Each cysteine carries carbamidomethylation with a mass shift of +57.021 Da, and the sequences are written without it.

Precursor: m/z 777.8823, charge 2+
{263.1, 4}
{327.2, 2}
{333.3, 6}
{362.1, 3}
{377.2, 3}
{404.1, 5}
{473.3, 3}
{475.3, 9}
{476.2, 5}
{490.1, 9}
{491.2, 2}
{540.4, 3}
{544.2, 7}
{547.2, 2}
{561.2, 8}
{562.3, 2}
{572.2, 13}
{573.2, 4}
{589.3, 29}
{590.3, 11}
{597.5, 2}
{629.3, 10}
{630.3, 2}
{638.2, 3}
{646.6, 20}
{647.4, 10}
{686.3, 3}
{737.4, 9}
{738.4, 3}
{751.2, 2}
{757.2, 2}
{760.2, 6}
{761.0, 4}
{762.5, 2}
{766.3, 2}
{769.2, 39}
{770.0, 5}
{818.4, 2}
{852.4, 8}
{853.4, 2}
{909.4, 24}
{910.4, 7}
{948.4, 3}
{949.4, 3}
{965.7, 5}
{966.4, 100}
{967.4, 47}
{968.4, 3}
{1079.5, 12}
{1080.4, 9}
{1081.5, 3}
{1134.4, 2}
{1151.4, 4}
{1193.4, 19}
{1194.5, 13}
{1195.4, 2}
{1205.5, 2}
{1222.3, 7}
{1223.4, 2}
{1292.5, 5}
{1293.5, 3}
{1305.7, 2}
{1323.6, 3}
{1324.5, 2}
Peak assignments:
- 333.3: y(3)
- 404.1: y(4)
- 475.3: y(5)
- 590.3: y(6)
- 737.4: y(7)
- 852.4: y(8)
- 909.4: y(9)
- 966.4: y(10)
- 1079.5: y(11)
- 540.4: y(11)++
- 1193.4: y(12)
- 1292.5: y(13)
- 263.1: b(2)
- 362.1: b(3)
- 476.2: b(4)
- 589.3: b(5)
- 818.4: b(8)
- 1151.4: b(11)
- 1323.6: b(13)
- 949.4: y(10)-NH3
- 629.3: b(6)-NH3
- 686.3: b(7)-NH3
- 1205.5: b(12)-NH3
- 1305.7: b(13)-H2O
- 572.2: b(5)-NH3 or y(6)-H2O
- 769.2: prec-H2O++
- 630.3: b(6)-NH3 13C
- 738.4: y(7) 13C
- 853.4: y(8) 13C
- 910.4: y(9) 13C
- 967.4: y(10) 13C
- 1194.5: y(12) 13C
- 1293.5: y(13) 13C
- 1324.5: b(13) 13C
Candidate: VYVNIGGDFDAATGR
Est. probability: 99%
Chemical formula: C68H103N19O23 | Calculated monoisotopic mass: 1553.7474 Da | Share of listed intensity explained: 75% | Measured neutral mass: 1553.750 Da

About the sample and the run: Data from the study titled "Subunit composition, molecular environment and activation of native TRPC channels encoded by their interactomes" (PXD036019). Organisms in this study: Mus musculus and Rattus norvegicus. Conditions of this sample: material: brain plasma membrane-enriched fraction; extract: solubilised in ComplexioLyte CL-91. Digestion of the proteins employed trypsin. Fragments were measured at unit resolution, so match them within 0.5 m/z.